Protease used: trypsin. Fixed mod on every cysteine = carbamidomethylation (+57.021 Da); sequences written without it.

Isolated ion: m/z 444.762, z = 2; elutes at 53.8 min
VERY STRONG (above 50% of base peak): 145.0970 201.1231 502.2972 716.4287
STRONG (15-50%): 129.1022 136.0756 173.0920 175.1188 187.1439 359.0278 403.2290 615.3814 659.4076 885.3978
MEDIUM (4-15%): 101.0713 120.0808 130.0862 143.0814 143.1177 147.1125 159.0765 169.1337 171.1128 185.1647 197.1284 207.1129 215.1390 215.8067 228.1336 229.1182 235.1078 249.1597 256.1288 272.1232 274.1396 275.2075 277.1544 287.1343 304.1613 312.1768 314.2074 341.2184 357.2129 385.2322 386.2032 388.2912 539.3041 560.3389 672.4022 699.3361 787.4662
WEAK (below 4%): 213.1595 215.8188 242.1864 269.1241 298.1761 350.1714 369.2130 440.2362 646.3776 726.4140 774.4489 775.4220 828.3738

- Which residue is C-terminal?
  Arginine, written R.

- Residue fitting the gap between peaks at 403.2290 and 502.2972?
  The spacing of 99.0682 matches valine (V), whose residue mass is 99.0684.

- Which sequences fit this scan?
  TATIVVER [0.99]

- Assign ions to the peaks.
    175.1188 y1
  304.1613 y2
  403.2290 y3
  502.2972 y4
  615.3814 y5
  716.4287 y6
  787.4662 y7
  173.0920 b2
  274.1396 b3
  287.1343 y2-NH3
  386.2032 y3-NH3
  385.2322 y7-H2O 2+
  256.1288 b3-H2O
  369.2130 b4-H2O
  145.0970 a2
  185.1647 internal-IV-CO
  187.1439 internal-TI-CO
  197.1284 internal-TI-H2O
  201.1231 internal-VE-CO
  213.1595 internal-IV
  215.1390 internal-TI
  229.1182 internal-VE
  314.2074 internal-TIV

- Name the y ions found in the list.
  y1, y2, y3, y4, y5, y6 and y7.

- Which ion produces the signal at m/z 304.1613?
  m/z 304.1613, ion y2, the last 2 residues (ER), charge 1+.

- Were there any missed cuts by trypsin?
  None were missed.

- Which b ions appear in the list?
  b2 and b3.